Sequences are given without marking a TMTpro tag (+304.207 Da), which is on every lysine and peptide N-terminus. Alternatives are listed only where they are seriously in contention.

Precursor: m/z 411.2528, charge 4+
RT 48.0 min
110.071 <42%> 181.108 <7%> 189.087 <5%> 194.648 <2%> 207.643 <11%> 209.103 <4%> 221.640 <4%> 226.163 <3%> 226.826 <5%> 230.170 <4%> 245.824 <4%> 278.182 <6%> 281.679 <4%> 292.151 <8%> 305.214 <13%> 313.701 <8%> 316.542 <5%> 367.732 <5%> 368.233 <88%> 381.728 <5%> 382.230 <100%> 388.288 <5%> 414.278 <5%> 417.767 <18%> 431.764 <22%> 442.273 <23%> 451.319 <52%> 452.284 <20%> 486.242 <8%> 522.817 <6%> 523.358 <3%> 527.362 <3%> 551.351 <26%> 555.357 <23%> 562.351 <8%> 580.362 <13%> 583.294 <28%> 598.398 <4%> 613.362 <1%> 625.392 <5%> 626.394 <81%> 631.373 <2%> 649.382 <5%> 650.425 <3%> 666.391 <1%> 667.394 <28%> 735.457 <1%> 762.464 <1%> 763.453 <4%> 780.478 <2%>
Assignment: HLAHVLSEK
Certainty: 99%
Molecular formula: C62[13C]14H126N16[15N]4O19 | Intensity explained: 64% | Cleavages seen: 8 of 8 | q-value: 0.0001 | Order taken from the database: none
Peaks accounted for:
110.071: Imm-H
181.108: internal-AH-28
209.103: internal-AH
221.640: b1(2+)
226.163: y1(2+)
278.182: b2(2+)
281.679: y2-18(2+)
305.214: cleaved tag
313.701: b3(2+)
382.230: b4(2+)
414.278: a1
431.764: b5(2+)
442.273: b1
451.319: y1
522.817: b7-18(2+)
527.362: a2
555.357: b2
562.351: y2-18
580.362: y2
598.398: a3
626.394: b3
649.382: y3-18
667.394: y3
735.457: a4
762.464: y4-18
763.453: b4
780.478: y4

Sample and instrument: The digestion used trypsin. Tandem mass spectra were obtained on Orbitrap Fusion Lumos.